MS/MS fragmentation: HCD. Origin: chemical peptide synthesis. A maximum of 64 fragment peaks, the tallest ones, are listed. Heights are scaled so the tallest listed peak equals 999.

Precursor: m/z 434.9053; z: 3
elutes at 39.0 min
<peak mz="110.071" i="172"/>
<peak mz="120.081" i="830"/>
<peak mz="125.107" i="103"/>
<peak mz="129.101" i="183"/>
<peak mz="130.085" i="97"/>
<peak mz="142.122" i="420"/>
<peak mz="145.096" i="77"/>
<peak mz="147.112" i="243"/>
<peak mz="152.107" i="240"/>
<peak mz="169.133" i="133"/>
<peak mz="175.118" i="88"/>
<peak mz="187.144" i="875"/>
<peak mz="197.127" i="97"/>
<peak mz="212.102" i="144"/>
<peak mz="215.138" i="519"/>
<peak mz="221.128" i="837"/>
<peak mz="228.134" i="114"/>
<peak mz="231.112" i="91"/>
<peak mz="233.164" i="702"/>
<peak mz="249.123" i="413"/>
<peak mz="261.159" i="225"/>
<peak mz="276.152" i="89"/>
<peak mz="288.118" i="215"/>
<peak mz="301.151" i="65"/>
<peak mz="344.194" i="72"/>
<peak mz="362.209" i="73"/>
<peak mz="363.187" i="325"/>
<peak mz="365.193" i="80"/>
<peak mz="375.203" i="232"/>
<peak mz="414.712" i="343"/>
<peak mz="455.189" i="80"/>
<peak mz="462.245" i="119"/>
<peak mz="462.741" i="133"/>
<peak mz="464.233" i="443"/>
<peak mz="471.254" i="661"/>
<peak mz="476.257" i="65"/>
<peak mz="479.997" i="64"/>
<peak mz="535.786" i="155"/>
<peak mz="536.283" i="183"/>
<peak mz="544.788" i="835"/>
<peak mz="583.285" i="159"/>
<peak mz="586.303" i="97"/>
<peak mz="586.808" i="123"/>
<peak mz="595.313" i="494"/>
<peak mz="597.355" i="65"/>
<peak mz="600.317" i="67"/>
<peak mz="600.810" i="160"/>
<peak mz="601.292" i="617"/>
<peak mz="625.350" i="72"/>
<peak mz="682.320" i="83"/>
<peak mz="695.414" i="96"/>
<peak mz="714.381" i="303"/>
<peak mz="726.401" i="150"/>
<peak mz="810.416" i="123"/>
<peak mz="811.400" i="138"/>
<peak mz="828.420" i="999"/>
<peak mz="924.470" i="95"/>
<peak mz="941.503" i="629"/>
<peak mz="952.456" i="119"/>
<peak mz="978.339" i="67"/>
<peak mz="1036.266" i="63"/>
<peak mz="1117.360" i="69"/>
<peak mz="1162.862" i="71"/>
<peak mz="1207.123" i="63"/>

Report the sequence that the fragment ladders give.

Precursor m/z = 434.9053, charge = 3+, neutral mass = 1301.694 Da.

We read the y series from the C-terminus, starting from water plus a proton (19.018):
y1 147.112: +128.094 = K
y2 276.152: +129.040 = E
y3 363.187: +87.035 = S
y4 464.233: +101.046 = T
y5 601.292: +137.059 = H
y6 714.381: +113.089 = L/I
y7 828.420: +114.039 = N
y8 941.503: +113.083 = L/I
From the last y ion to the intact peptide (MH+): 361.20 = an open gap

Here is the b series, read from the N-terminus and starting from a proton (1.007):
b2 215.138: +214.131 = a gap that may be L/I + T (this step gives no order)
b3 362.209: +147.071 = F

Sequence with mass gaps: <gap 214.131>FLNLHTSEK. L stands for leucine or isoleucine, which have the same mass.

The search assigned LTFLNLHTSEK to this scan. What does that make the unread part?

LT weighs 214.132, for the gap of 214.131.
The peptide's calculated mass is 1301.698 Da.

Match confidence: 0.99
Assignments: 828.420 is y7, 187.144 is a2, 221.128 is int. TF-CO, 544.788 is y9(2+), 120.081 is imm. F, 233.164 is int. FL-CO, 471.254 is y8(2+), 941.503 is y8, 601.292 is y5, 215.138 is b2, 595.313 is y10(2+), 464.233 is y4, 249.123 is int. TF, 414.712 is y7(2+), 363.187 is y3, 714.381 is y6, 147.112 is y1, 375.203 is int. FLN, 261.159 is int. FL, 129.101 is y1-H2O, 536.283 is y9-H2O(2+) isotope, 110.071 is imm. H, 583.285 is y5-H2O, 535.786 is y9-H2O(2+), 462.741 is y8-NH3(2+), 586.808 is y10-H2O(2+) isotope, 228.134 is int. LN, 586.303 is y10-H2O(2+), 130.085 is y1-NH3, 197.127 is b2-H2O, 924.470 is y8-NH3, 231.112 is int. TF-H2O, 276.152 is y2, 455.189 is int. HTSE, 365.193 is int. NLH, 362.209 is b3, 344.194 is b3-H2O, 301.151 is y5(2+)